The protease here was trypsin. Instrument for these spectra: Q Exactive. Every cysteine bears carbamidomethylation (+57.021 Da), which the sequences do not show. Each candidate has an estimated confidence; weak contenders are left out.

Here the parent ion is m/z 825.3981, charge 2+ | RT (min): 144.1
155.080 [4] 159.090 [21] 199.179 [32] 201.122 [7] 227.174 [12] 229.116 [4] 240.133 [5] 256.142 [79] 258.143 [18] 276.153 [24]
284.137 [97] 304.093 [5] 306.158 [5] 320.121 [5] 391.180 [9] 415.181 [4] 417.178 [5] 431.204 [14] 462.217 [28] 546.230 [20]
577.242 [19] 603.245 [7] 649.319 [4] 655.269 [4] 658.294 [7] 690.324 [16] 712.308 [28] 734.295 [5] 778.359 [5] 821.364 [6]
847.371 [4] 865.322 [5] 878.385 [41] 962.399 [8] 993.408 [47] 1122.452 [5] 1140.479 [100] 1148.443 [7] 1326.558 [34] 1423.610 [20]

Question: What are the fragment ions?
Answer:
  276.15 y2
  391.18 y3
  462.22 y4
  577.24 y5
  690.32 y6
  821.36 y7
  878.39 y8
  993.41 y9
  1140.48 y10
  1326.56 y11
  1423.61 y12
  712.31 y12^2
  227.17 b2
  258.14 y2-H2O
  655.27 y11-NH3^2
  199.18 a2
  201.12 int LD-CO
  229.12 int LD
  256.14 int PW-CO
  284.14 int PW
  304.09 int DGM
  320.12 int FDG
  415.18 int LDAD
  417.18 int DGML
  431.20 int PWF
  546.23 int PWFD
  734.30 int PWFDGM
  159.09 Imm-W

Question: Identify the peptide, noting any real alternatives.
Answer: LLPWFDGMLDADEK (prob. 99%)